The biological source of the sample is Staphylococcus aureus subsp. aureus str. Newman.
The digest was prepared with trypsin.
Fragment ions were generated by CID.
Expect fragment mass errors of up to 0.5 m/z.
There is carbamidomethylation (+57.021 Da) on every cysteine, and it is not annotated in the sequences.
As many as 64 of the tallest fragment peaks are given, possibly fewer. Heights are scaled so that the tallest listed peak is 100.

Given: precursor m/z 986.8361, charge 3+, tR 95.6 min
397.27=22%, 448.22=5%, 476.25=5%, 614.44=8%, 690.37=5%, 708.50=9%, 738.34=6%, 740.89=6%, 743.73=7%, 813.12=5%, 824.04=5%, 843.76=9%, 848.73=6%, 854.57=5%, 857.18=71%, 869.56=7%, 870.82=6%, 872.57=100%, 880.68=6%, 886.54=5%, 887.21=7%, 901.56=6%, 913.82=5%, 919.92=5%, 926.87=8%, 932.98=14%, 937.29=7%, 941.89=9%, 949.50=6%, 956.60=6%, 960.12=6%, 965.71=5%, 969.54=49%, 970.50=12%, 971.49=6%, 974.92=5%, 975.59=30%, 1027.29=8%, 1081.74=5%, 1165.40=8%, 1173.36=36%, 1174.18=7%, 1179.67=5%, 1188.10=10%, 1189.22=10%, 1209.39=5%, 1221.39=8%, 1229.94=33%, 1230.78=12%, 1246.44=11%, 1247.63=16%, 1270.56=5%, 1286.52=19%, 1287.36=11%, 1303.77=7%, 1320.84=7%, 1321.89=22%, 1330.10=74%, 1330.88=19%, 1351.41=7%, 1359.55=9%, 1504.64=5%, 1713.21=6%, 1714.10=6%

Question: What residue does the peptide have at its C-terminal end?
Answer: Lysine, symbol K.

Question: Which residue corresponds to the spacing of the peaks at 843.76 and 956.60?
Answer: Peak-to-peak difference 112.84; matches leucine or isoleucine (L/I), residue mass 113.08.

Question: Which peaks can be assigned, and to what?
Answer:
y23^2	1330.10
y14^2	857.18
y20^2	1173.36
y21^2	1229.94
y22^2	1286.52
b21^2 or b11	1246.44
b23^2	1359.55
y7	843.76
b5	614.44
b15^2	869.56
y23-H2O^2	1320.84
y8	956.60
y14	1713.21
y14+i	1714.10

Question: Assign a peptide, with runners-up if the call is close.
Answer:
1. YHSIISNSDNDPEK[Label:13C(6)15N(2)]EK[Label:13C(6)15N(2)]EIFNNLLSK[Label:13C(6)15N(2)]	99%